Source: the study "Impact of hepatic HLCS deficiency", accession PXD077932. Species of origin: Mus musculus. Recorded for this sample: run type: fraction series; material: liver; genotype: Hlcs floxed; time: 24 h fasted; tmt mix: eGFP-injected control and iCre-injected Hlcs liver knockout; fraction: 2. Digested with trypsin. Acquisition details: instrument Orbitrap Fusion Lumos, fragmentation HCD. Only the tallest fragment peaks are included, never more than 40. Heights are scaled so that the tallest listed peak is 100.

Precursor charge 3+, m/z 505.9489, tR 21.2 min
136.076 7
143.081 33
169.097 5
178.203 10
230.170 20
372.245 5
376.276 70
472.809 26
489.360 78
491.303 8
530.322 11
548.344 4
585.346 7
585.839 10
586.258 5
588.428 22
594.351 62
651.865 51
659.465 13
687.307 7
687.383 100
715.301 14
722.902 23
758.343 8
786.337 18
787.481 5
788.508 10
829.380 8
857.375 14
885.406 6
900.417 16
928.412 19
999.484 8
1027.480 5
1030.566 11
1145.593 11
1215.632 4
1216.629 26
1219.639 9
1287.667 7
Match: AAADQDREAVLK(tmt) (almost certain)
Chemical formula: C61[13C]4H111N18[15N]O22 | Precursor error: -0.5 ppm | Intensity explained: 78% | Protein match: Atypical kinase COQ8A, mitochondrial (Coq8a, Q60936) | Taxon: Mus musculus | Order not shown by the fragments: none
Explained peaks: 143.081 is b2; 230.170 is cleaved tag; 376.276 is y1; 472.809 is y6²⁺; 489.360 is y2; 530.322 is y7²⁺; 585.346 is y8-H2O²⁺; 585.839 is y8-NH3²⁺; 588.428 is y3; 594.351 is y8²⁺; 651.865 is y9²⁺; 659.465 is y4; 687.383 is y10²⁺; 722.902 is y11²⁺; 788.508 is y5; 829.380 is a8; 857.375 is b8; 900.417 is a9; 928.412 is b9; 999.484 is a10; 1027.480 is b10